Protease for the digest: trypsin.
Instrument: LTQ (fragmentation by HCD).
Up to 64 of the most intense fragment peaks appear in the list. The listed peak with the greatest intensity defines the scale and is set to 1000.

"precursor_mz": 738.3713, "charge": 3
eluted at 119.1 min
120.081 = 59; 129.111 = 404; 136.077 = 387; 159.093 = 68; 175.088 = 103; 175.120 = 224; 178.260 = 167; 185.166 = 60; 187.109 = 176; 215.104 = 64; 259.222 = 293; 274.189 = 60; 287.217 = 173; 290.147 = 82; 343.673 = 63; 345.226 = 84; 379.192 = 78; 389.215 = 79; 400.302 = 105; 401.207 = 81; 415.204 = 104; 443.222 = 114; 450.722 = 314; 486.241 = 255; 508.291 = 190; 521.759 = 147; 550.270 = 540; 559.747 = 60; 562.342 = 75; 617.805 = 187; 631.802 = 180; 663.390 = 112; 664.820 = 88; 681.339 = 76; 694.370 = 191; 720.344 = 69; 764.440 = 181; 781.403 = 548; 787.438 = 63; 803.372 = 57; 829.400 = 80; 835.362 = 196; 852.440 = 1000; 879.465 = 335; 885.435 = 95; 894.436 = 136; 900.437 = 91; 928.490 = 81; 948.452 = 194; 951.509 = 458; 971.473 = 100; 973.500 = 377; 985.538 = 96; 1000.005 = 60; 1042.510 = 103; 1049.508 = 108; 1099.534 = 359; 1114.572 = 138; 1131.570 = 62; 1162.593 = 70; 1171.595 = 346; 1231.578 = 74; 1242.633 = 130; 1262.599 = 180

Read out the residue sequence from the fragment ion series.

Precursor: m/z 738.3713; charge: 3+; neutral mass: 2212.092 Da.

From the C-terminus, the y series, with water plus one proton (19.018) as its origin:
y1 175.120: +156.102 = R
y2 274.189: +99.069 = V
y3 345.226: +71.037 = A
y4 508.291: +163.065 = Y
y5 694.370: +186.079 = W
y6 781.403: +87.033 = S
y7 852.440: +71.037 = A
y8 951.509: +99.069 = V
y9 1114.572: +163.063 = Y
y10 1171.595: +57.023 = G
y11 1242.633: +71.038 = A
Step from the last y ion to MH+: 970.47 = unidentified residues

b-ion series, N-terminus onward, starting at 1.007 (a proton):
b2 215.104: +214.097 = a gap that may be D + V (this step gives no order)
b? 829.400: +614.296 = unidentified residues
b? 900.437: +71.037 = A
b? 971.473: +71.036 = A
b? 1042.510: +71.037 = A
b? 1099.534: +57.024 = G
b? 1262.599: +163.065 = Y

These singly charged ions give only part of the sequence: [gap 214.097][gap 614.296]AAAGYVASWYAVR.

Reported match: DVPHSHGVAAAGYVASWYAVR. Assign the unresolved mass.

Gap 214.097 -> DV (214.095)
Gap 614.296 -> PHSHGV (614.292)
The peptide's calculated mass is 2212.081 Da.

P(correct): 99%
Interpreted peaks: y_7 at 852.440, y_6 at 781.403, b_12^2 at 550.270, y_8 at 951.509, Y immonium at 136.077, b_12 at 1099.534, y_10 at 1171.595, b_9^2 at 450.722, b_10^2 at 486.241, y_1 at 175.120, y_5 at 694.370, y_4 at 508.291, b_13 at 1262.599, b_13^2 at 631.802, a_2 at 187.109, b_11^2 at 521.759, y_9 at 1114.572, y_11 at 1242.633, b_8^2 at 415.204, b_11 at 1042.510, b_10 at 971.473, b_9 at 900.437, y_3 at 345.226, b_8 at 829.400, b_14^2 at 681.339, W immonium at 159.093, b_2 at 215.104, y_19^2 at 1000.005, y_2 at 274.189